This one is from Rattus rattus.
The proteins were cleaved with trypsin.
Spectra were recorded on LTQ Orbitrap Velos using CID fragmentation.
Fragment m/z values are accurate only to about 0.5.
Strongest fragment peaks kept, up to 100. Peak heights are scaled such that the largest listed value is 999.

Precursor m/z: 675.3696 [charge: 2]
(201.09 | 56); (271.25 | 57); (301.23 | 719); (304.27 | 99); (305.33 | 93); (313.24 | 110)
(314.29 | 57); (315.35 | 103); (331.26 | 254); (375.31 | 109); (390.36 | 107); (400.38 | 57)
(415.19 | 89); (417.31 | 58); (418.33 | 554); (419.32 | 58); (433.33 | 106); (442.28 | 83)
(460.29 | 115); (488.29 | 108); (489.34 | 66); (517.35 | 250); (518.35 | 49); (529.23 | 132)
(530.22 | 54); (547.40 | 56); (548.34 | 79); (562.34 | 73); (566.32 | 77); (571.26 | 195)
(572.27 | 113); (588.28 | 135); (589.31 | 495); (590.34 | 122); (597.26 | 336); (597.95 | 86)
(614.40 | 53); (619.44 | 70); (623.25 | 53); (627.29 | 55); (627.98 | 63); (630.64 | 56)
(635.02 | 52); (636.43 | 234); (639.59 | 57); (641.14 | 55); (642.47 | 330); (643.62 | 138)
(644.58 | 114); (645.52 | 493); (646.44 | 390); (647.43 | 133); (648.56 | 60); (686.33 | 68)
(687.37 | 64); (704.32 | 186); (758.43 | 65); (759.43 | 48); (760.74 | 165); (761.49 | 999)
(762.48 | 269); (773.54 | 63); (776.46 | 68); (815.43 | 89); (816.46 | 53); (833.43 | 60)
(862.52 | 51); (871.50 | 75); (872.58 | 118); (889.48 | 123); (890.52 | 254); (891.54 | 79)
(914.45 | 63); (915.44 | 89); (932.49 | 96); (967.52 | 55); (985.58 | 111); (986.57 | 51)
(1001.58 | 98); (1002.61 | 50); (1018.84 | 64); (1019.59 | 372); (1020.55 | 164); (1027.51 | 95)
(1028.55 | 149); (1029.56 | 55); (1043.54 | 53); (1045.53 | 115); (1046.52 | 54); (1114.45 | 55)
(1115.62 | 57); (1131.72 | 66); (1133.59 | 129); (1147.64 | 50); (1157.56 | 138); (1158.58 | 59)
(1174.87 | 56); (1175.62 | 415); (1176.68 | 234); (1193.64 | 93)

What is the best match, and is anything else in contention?
  [iTRAQ8plex]-LVEDEERR 0.99

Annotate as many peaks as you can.
761.49 b4, 418.33 b1, 589.31 y4, 1175.62 b7, 1019.59 b6, 762.48 b4 isotope, 890.52 b5, 331.26 y2, 517.35 b2, 1176.68 b7 isotope, 704.32 y5, 1020.55 b6 isotope, 1157.56 b7-18, 590.34 y4 isotope, 872.58 b5-18, 460.29 y3, 313.24 y2-18, 390.36 a1, 1001.58 b6-18, 932.49 y7, 815.43 y6-18, 915.44 y7-17, 442.28 y3-18, 891.54 b5 isotope, 686.33 y5-18, 914.45 y7-18, 833.43 y6, 417.31 y6^2, 419.32 b1 isotope, 862.52 a5, 1147.64 a7, 1002.61 b6-18 isotope, 518.35 b2 isotope